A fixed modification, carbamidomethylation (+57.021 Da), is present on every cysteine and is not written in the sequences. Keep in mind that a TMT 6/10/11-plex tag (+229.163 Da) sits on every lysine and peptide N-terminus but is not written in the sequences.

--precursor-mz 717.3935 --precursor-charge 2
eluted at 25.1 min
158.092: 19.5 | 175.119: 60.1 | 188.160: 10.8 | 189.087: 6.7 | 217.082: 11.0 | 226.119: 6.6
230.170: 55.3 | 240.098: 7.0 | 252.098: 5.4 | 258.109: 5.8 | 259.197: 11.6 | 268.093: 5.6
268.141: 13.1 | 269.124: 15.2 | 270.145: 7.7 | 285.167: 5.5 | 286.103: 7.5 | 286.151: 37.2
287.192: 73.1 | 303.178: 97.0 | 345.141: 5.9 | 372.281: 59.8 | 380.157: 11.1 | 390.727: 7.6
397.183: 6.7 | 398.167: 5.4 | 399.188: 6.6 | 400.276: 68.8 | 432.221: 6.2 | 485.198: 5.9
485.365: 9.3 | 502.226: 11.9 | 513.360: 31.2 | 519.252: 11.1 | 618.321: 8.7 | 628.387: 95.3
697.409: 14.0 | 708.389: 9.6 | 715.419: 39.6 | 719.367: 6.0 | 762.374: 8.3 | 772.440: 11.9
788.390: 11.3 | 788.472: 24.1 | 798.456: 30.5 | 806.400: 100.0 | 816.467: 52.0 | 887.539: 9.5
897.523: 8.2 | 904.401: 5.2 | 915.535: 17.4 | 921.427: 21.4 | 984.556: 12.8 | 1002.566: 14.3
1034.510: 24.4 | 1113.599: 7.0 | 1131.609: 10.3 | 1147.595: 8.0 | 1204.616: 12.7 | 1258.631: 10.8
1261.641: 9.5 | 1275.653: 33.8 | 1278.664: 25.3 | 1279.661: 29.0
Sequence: GIIDSTVSEQR
Reliability: secure, 99%
Modifications: only the fixed ones | Chemical formula: C57[13C]4H105N16[15N]O22 | Monoisotopic mass: 1432.7725 Da | Precursor error: -0.0 ppm | Share of listed intensity explained: 81% | Backbone bonds with an ion: 10 of 10 | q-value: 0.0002 | Source protein: Plasma membrane calcium-transporting ATPase 1 (Atp2b1, P11505) | Position in protein: 779-789 | Taxon: Rattus norvegicus | Neutral mass: 1432.772 Da
Peak labels:
158.092: 19.5 (y1-NH3) | 175.119: 60.1 (y1) | 188.160: 10.8 (?) | 189.087: 6.7 (int ST) | 217.082: 11.0 (int SE) | 226.119: 6.6 (?)
230.170: 55.3 (cleaved tag) | 240.098: 7.0 (int EQ-H2O) | 252.098: 5.4 (?) | 258.109: 5.8 (int EQ) | 259.197: 11.6 (a1) | 268.093: 5.6 (?)
268.141: 13.1 (?) | 269.124: 15.2 (?) | 270.145: 7.7 (?) | 285.167: 5.5 (y2-H2O) | 286.103: 7.5 (?) | 286.151: 37.2 (y2-NH3)
287.192: 73.1 (b1) | 303.178: 97.0 (y2) | 345.141: 5.9 (int SEQ) | 372.281: 59.8 (a2) | 380.157: 11.1 (?) | 390.727: 7.6 (?)
397.183: 6.7 (?) | 398.167: 5.4 (?) | 399.188: 6.6 (?) | 400.276: 68.8 (b2) | 432.221: 6.2 (y3) | 485.198: 5.9 (?)
485.365: 9.3 (a3) | 502.226: 11.9 (y4-NH3) | 513.360: 31.2 (b3) | 519.252: 11.1 (y4) | 618.321: 8.7 (y5) | 628.387: 95.3 (b4)
697.409: 14.0 (b5-H2O) | 708.389: 9.6 (precursor-H2O 2+) | 715.419: 39.6 (b5) | 719.367: 6.0 (y6) | 762.374: 8.3 (?) | 772.440: 11.9 (?)
788.390: 11.3 (y7-H2O) | 788.472: 24.1 (a6) | 798.456: 30.5 (b6-H2O) | 806.400: 100.0 (y7) | 816.467: 52.0 (b6) | 887.539: 9.5 (a7)
897.523: 8.2 (b7-H2O) | 904.401: 5.2 (y8-NH3) | 915.535: 17.4 (b7) | 921.427: 21.4 (y8) | 984.556: 12.8 (b8-H2O) | 1002.566: 14.3 (b8)
1034.510: 24.4 (y9) | 1113.599: 7.0 (b9-H2O) | 1131.609: 10.3 (b9) | 1147.595: 8.0 (y10) | 1204.616: 12.7 (?) | 1258.631: 10.8 (?)
1261.641: 9.5 (?) | 1275.653: 33.8 (?) | 1278.664: 25.3 (?) | 1279.661: 29.0 (?)

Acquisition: Sample species: Rattus norvegicus. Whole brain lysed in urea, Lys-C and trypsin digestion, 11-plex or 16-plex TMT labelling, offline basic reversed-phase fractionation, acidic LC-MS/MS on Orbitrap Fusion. The sample: material: whole brain. Proteolytic enzyme: trypsin. Precursors were fragmented using HCD; instrument: Orbitrap Fusion.